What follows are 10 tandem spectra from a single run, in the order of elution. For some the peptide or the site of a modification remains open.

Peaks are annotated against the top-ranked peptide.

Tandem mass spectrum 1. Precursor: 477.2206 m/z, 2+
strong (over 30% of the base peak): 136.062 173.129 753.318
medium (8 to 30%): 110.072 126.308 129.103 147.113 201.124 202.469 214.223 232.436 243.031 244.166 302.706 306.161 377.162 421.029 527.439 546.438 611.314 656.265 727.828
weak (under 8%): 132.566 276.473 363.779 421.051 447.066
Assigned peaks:
- y1-18, 129.10
- y1, 147.11
- a2, 173.13
- b2, 201.12
- y2, 244.17
- y7^2, 377.16
- y6, 656.27
- y7, 753.32
Candidate sequences:
1) SLPGSTS[+79.9663]PK (60%)
2) SLPGS[+79.9663]TSPK (25%)
3) SLPGST[+79.9663]SPK (10%)
Too few site-determining ions to place the modification firmly.
Protein's organism: Homo sapiens
Precursor neutral mass: 952.427 Da

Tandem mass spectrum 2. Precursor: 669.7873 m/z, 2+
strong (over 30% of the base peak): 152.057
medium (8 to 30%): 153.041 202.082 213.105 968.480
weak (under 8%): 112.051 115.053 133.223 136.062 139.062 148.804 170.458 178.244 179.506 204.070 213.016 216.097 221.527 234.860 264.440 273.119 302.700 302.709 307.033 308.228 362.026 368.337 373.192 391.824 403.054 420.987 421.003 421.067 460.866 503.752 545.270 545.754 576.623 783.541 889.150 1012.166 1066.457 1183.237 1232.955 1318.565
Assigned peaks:
- b2, 202.08
- b3, 273.12
- y5, 545.27
- y10-98, 968.48
- y10, 1066.46
Candidate sequences:
1) NSAPASVS[+79.9663]PDGTR (60%)
2) NSAPAS[+79.9663]VSPDGTR (30%)
Too few site-determining ions to place the modification firmly.
Protein's organism: Homo sapiens
Precursor neutral mass: 1337.560 Da

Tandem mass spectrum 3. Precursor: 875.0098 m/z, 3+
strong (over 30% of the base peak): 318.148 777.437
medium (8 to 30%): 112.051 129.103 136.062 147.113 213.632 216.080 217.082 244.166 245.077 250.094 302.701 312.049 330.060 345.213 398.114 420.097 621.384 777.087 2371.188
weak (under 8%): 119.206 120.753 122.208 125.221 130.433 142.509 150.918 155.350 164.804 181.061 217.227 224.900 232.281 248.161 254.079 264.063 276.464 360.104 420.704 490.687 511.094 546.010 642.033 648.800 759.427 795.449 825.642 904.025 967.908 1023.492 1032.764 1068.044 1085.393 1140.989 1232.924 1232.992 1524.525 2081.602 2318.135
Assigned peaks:
- y1-18, 129.10
- y1, 147.11
- a2, 217.08
- b2, 245.08
- y2, 248.16
- y3, 345.21
- b3, 360.10
- y11^2, 648.80
- y21-98^2, 1140.99
Candidate sequences:
1) DEDGES[+79.9663]GGQRSEAEEGEVRT[+79.9663]PTK (50%)
2) DEDGESGGQRS[+79.9663]EAEEGEVRT[+79.9663]PTK (35%)
Too few site-determining ions to place the modification firmly.
Protein's organism: Homo sapiens
Precursor neutral mass: 2622.008 Da

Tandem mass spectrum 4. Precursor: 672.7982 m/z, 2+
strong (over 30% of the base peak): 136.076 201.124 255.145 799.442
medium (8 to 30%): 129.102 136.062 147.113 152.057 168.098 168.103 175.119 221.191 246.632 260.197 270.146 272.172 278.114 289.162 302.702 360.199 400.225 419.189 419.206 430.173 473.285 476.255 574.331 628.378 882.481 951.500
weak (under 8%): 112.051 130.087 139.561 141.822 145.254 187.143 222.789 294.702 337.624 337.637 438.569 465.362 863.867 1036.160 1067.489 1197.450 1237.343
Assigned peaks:
- Y immonium, 136.08
- y1, 175.12
- b3, 278.11
- y2, 289.16
- y3, 360.20
- y7^2, 400.23
- y4, 473.29
- y5, 574.33
- y7, 799.44
- y8-98, 882.48
- y9, 1067.49
Candidate sequences:
1) GGYST[+79.9663]PQTLANR (95%)
Protein's organism: Homo sapiens
Precursor neutral mass: 1343.582 Da

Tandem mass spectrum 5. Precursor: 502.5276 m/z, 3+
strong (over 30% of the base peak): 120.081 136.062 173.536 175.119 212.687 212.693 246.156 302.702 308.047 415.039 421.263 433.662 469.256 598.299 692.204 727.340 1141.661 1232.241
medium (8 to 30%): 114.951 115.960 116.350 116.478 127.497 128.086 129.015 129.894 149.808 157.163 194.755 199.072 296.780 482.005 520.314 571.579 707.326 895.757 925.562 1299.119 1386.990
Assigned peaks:
- F immonium, 120.08
- y1, 175.12
- y3, 469.26
- y4, 598.30
- b6, 692.20
- y5, 727.34
Candidate sequences:
1) S[+79.9663]HSANDSEEFFR (70%)
2) SHS[+79.9663]ANDSEEFFR (15%)
Too few site-determining ions to place the modification firmly.
Protein's organism: Homo sapiens
Precursor neutral mass: 1504.561 Da

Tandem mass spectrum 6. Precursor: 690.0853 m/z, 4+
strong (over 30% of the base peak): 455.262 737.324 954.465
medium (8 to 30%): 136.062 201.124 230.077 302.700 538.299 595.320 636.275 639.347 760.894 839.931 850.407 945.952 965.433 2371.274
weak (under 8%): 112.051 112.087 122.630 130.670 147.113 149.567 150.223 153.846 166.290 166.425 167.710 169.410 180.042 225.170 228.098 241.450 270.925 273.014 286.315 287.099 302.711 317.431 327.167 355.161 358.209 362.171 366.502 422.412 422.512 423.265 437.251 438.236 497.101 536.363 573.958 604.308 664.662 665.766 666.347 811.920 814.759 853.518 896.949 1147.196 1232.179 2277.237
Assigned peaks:
- R-17 immonium, 112.09
- y1, 147.11
- int(ND), 230.08
- int(GND), 287.10
- y3, 358.21
- y4-18, 437.25
- y4-17, 438.24
- y4, 455.26
- y5-98, 538.30
- y5, 636.28
- y6-98, 639.35
- y6, 737.32
- b15^2, 760.89
- b17^2, 839.93
- y7, 850.41
- b18^2, 896.95
- b19-17^2, 945.95
- b19^2, 954.47
- y8, 965.43
Candidate sequences:
1) DGIARPEEGRPVVSGTGNDITT[+79.9663]PPNK (90%)
Protein's organism: Homo sapiens
Precursor neutral mass: 2756.312 Da

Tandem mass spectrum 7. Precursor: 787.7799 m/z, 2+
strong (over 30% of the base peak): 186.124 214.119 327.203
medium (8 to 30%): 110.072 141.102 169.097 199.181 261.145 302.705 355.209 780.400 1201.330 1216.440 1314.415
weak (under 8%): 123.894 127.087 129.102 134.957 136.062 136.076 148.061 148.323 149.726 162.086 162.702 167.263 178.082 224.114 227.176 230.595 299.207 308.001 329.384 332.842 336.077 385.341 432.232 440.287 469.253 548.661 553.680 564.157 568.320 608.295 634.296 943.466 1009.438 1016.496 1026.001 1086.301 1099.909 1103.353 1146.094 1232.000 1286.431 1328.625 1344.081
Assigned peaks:
- H immonium, 110.07
- Y immonium, 136.08
- y1, 148.06
- y2, 261.15
- b9, 1086.30
- b10-98, 1103.35
- b10, 1201.33
- b11-98, 1216.44
- b11, 1314.42
Candidate sequences:
1) SGYHDDS[+79.9663]DEDLLE (80%)
2) S[+79.9663]GYHDDSDEDLLE (10%)
Too few site-determining ions to place the modification firmly.
Protein's organism: Homo sapiens
Precursor neutral mass: 1573.545 Da

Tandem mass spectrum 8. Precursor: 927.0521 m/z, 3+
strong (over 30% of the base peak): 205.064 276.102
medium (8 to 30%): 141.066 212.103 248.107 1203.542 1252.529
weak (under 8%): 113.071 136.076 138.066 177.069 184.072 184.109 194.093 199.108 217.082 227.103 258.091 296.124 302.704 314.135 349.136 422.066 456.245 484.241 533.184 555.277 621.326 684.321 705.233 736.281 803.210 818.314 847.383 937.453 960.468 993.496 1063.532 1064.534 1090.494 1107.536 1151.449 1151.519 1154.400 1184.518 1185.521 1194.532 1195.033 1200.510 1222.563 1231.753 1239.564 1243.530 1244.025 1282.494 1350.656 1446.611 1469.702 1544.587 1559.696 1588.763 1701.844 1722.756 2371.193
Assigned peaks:
- Y immonium, 136.08
- b2-64, 141.07
- a2, 177.07
- int(PE-28), 199.11
- b2, 205.06
- b3-64, 212.10
- y2-18, 217.08
- int(PE), 227.10
- a3, 248.11
- b3-18, 258.09
- b3, 276.10
- int(PES-18), 296.12
- int(PES), 314.14
- y3, 349.14
- int(PESGL), 484.24
- y5-98, 533.18
- int(PESGLA), 555.28
- y7-98, 705.23
- y7, 803.21
- y8-98, 818.31
- y20-98^2, 1090.49
- y10, 1154.40
- y11-98, 1184.52
- y11-98 M+1, 1185.52
- y22-98^2, 1203.54
- y22-18^2, 1243.53
- y22-17^2, 1244.03
- y22^2, 1252.53
- y11, 1282.49
- y13-98, 1446.61
- y13, 1544.59
- y14-98, 1559.70
- y15-98, 1722.76
Candidate sequences:
1) M[+15.9949]GAPESGLAEYLFDKHTLGDS[+79.9663]DNES (65%)
2) M[+15.9949]GAPESGLAEYLFDKHTLGDSDNES[+79.9663] (30%)
Too few site-determining ions to place the modification firmly.
Protein's organism: Homo sapiens
Precursor neutral mass: 2778.134 Da

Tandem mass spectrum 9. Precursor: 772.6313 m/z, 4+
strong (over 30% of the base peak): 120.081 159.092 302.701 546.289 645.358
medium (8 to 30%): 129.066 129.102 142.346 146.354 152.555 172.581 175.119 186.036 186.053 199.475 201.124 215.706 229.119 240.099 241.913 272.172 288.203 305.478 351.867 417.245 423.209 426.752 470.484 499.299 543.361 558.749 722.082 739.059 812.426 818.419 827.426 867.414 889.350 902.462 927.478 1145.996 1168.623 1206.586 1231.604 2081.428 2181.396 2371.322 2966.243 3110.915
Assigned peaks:
- W immonium, 159.09
- y1, 175.12
- a2, 201.12
- b2, 229.12
- y2, 272.17
- y4, 499.30
- y7, 812.43
- y15-98^2, 818.42
- y15^2, 867.41
- b8, 927.48
- b10, 1168.62
Candidate sequences:
1) VELSEQQLQLWPSDVDKLS[+79.9663]PTDNLPR (70%)
2) VELSEQQLQLWPS[+79.9663]DVDKLSPTDNLPR (20%)
Too few site-determining ions to place the modification firmly.
Protein's organism: Homo sapiens
Precursor neutral mass: 3086.496 Da

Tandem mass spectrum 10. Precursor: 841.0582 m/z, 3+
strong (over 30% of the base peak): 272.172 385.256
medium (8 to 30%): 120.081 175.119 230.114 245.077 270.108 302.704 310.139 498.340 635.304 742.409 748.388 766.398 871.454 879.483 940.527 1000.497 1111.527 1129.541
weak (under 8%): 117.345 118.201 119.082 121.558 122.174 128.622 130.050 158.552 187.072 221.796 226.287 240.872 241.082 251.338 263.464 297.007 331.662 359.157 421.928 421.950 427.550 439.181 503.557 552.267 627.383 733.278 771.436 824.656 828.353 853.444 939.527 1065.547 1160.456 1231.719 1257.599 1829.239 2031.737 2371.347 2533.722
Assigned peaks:
- y1, 175.12
- int(GE), 187.07
- int(TQ), 230.11
- int(ED), 245.08
- y2, 272.17
- b3-98, 310.14
- int(ETQ), 359.16
- y3, 385.26
- b4-98, 439.18
- y4, 498.34
- b5-98, 552.27
- y5, 627.38
- b6-18, 733.28
- y6, 742.41
- b7-98, 766.40
- y7-18, 853.44
- y7, 871.45
- b8-98, 879.48
- y8, 1000.50
- b10-98, 1065.55
- y9-18, 1111.53
- y9, 1129.54
- y10, 1257.60
Candidate sequences:
1) T[+79.9663]PEELTILGETQEEEDEILPR (95%)
Protein's organism: Homo sapiens
Precursor neutral mass: 2520.153 Da

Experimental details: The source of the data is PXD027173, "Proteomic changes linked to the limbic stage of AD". In terms of species, the sample is from Homo sapiens. Sample conditions: material: brain tissue, CA1 field of hippocampus; clinical group: Alzheimer's disease (Braak stage III-IV); extract: Fe(III)-IMAC phosphopeptide enrichment. Protease: trypsin. The instrument was Q Exactive HF, and the fragmentation method was HCD.